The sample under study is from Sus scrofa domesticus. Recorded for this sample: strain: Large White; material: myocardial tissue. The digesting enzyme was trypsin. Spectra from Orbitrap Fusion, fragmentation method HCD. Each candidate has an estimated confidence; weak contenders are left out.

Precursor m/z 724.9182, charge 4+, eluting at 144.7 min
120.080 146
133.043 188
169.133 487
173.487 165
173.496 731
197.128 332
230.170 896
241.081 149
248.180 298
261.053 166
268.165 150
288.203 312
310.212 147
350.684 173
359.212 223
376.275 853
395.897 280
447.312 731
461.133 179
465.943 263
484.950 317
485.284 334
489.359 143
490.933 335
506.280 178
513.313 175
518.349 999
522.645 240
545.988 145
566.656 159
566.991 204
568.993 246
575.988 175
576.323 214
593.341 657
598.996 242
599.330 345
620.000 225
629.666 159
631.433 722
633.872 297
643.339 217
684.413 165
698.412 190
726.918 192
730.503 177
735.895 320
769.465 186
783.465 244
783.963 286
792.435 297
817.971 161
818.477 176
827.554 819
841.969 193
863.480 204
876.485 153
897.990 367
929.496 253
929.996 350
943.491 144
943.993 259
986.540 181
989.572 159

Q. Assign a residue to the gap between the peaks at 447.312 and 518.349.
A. The two peaks differ by 71.037; this matches alanine (A), residue mass 71.037.

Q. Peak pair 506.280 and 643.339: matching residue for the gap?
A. Subtraction gives 137.059, which matches the residue mass of histidine (H) (137.059).

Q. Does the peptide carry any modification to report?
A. Yes. The peptide carries the following: a TMT 6/10/11-plex tag on the N-terminus, a TMT 6/10/11-plex tag on K7, carbamidomethylation on C12, carbamidomethylation on C13 and a TMT 6/10/11-plex tag on K21.

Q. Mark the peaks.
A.
376.275 y1 +K(+229.16)
447.312 y2 +A
518.349 y3 +A
631.433 y4 +L
730.503 y5 +V
827.554 y6 +P
359.212 b1 +(+229.16)-E
506.280 b2 +F
643.339 b3 +H
350.684 b4++ +G
593.341 b7++ +AGK(+229.16)
395.897 b7+++
698.412 b9++ +PI
465.943 b9+++
726.918 b10++ +G
484.950 b10+++
783.465 b11++ +L
522.645 b11+++
863.480 b12++ +C(+57.02)
575.988 b12+++
943.491 b13++ +C(+57.02)
169.133 internal PV-CO
197.128 internal PV
268.165 internal PIG
310.212 internal PVL
120.080 F immonium
133.043 C(cam) immonium
230.170 tag ion
485.284 b10+++ isotope
576.323 b12+++ isotope
783.963 b11++ isotope
943.993 b13++ isotope

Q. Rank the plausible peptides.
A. (+229.16)-EFHGAGK(+229.16)PIGLC(+57.02)C(+57.02)IAPVLAAK(+229.16) 99%

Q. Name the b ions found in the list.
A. b1, b2, b3, b4, b7, b9, b10, b11, b12 and b13.